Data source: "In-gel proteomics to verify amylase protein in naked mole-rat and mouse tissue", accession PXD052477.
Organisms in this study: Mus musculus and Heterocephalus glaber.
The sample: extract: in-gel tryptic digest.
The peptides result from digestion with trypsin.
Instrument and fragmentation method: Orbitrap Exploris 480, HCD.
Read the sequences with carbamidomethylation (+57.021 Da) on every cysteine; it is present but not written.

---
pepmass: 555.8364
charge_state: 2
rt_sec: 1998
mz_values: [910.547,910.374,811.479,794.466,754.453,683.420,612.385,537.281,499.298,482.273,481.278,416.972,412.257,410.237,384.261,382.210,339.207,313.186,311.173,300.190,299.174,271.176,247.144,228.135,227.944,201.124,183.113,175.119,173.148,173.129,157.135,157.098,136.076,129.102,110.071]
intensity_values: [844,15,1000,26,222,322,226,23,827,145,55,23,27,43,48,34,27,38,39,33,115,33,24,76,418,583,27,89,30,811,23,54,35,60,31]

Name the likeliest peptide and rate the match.
TVVGAAIPVQR (prob. 99%)

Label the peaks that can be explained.
175.119: y1+, 499.298: y4+, 612.385: y5+, 683.420: y6+, 754.453: y7+, 811.479: y8+, 910.547: y9+, 201.124: b2+, 300.190: b3+, 482.273: y4-NH3+, 183.113: b2-H2O+, 339.207: b4-H2O+, 410.237: b5-H2O+, 481.278: b6-H2O+, 173.129: a2+, 129.102: int(VG-CO), 157.098: int(VG), 228.135: int(VQ), 299.174: int(VGAA), 313.186: int(GAAI)